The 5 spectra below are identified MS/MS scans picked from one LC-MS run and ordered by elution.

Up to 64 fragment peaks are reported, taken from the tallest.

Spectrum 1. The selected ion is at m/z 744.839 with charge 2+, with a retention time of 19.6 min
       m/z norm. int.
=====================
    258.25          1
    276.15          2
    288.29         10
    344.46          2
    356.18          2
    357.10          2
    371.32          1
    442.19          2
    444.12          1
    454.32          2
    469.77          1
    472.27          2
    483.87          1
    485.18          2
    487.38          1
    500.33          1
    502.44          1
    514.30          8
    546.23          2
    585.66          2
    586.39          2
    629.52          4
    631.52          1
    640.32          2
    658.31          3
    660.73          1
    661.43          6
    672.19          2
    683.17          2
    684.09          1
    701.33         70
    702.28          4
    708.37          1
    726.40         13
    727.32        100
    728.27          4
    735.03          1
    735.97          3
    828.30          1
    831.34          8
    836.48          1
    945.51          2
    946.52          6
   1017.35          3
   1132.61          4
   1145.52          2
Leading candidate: VGAEDADGIDMAYR[Label:13C(6)]
Est. probability: 90%
Matched intensity: 12%; Species: Mus musculus
Fragment assignments:
658.31 b7
661.43 y5
735.97 prec-H2O^2+
831.34 y7
946.52 y8
1017.35 y9
1132.61 y10
1145.52 b12

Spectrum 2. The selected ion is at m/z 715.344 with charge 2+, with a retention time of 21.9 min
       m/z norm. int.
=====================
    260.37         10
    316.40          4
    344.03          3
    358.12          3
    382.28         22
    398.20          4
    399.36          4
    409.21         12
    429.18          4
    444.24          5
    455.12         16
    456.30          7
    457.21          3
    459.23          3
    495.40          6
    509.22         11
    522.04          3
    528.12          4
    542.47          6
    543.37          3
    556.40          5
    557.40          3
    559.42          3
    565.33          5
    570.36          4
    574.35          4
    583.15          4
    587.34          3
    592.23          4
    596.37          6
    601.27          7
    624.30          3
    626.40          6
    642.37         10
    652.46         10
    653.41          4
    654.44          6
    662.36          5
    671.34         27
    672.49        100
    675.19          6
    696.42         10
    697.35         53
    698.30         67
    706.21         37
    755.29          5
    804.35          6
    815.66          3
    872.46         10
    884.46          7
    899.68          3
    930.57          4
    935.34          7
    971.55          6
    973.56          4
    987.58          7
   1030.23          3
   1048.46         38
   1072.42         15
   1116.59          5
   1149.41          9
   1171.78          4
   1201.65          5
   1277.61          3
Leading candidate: DIETSEEMLTQK[Label:13C(6)]
Est. probability: 99%
Matched intensity: 28%; Species: Mus musculus
Fragment assignments:
358.12 b3
382.28 y3
459.23 b4
495.40 y4
601.27 y10^2+
626.40 y5
675.19 b6
706.21 prec-H2O^2+
804.35 b7
884.46 y7
935.34 b8
971.55 y8
1048.46 b9
1072.42 y9
1149.41 b10
1201.65 y10
1277.61 b11

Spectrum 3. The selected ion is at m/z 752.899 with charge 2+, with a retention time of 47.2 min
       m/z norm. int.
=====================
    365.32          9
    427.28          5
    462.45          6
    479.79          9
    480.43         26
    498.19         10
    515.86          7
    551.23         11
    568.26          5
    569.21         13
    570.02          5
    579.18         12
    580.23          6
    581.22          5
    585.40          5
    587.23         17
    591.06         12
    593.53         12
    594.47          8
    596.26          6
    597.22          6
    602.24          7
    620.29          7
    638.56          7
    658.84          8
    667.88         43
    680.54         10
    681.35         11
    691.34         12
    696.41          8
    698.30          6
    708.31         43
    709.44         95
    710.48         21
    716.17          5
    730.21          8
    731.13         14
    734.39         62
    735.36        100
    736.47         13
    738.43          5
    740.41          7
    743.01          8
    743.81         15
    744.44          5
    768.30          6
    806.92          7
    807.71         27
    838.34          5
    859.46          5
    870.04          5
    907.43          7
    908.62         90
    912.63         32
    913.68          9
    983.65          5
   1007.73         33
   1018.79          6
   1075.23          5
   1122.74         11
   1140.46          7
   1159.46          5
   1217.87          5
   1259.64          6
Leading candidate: LGPDDVTVDIDAIR[Label:13C(6)]
Est. probability: 99%
Matched intensity: 31%; Species: Mus musculus
Fragment assignments:
365.32 b4-H2O or y3
462.45 y4-H2O
480.43 y4
593.53 y5
667.88 y12^2+
680.54 b7-H2O
807.71 y7
908.62 y8
912.63 b9
913.68 b9 iso1
1007.73 y9
1122.74 y10

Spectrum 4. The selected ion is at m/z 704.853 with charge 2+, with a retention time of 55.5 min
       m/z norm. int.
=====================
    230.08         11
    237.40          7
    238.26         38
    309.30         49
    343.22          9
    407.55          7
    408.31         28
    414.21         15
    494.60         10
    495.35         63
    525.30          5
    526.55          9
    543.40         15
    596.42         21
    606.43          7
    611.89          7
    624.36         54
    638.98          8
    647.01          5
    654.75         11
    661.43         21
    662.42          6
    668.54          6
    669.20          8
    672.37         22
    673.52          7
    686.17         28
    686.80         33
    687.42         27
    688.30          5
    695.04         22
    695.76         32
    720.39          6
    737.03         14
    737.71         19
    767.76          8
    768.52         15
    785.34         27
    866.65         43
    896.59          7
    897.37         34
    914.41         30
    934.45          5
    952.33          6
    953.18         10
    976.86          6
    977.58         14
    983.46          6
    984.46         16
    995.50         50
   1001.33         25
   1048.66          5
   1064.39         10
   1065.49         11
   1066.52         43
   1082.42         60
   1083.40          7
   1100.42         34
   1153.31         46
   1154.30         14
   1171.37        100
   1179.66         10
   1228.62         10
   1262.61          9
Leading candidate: DNLAEELESVAGR[Label:13C(6)]
Est. probability: 99%
Matched intensity: 67%; Species: Mus musculus
Fragment assignments:
230.08 b2
238.26 y2
309.30 y3
343.22 b3
408.31 y4
414.21 b4
495.35 y5
525.30 b5-H2O
543.40 b5
606.43 y6-H2O
624.36 y6
672.37 b6
673.52 b6 iso1
695.76 prec-H2O^2+
720.39 y7-NH3
785.34 b7
866.65 y8
896.59 b8-H2O
897.37 b8-NH3
914.41 b8
977.58 y9-H2O
983.46 b9-H2O
984.46 b9-NH3
995.50 y9
1001.33 b9
1048.66 y10-H2O
1066.52 y10
1082.42 b10-H2O
1100.42 b10
1171.37 b11
1179.66 y11
1228.62 b12

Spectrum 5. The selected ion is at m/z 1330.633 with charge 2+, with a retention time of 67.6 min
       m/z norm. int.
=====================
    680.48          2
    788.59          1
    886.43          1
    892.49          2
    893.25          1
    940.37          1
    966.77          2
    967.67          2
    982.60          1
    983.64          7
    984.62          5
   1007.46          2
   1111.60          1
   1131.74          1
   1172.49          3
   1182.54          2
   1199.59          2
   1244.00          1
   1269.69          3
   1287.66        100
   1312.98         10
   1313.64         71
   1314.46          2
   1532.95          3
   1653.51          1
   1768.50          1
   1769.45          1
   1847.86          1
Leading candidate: VWGNVGTVEWADPIEDPDPEVMAK[Label:13C(6)]
Est. probability: 90%
Matched intensity: 5%; Species: Mus musculus
Fragment assignments:
680.48 y6
892.49 y8
1007.46 y9
1182.54 b11-NH3
1199.59 b11
1532.95 y14

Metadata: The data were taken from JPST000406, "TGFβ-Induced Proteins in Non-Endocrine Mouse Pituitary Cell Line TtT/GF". Sample organism: Mus musculus. Experimental condition: strain: TtT/GF; material: cultured cells; silac mix: vehicle (light) and TGFβ (heavy); fraction: fraction 1. Digestion: trypsin. The mass spectrometer was LTQ Orbitrap. MS2 resolution: low (0.5 m/z tolerance).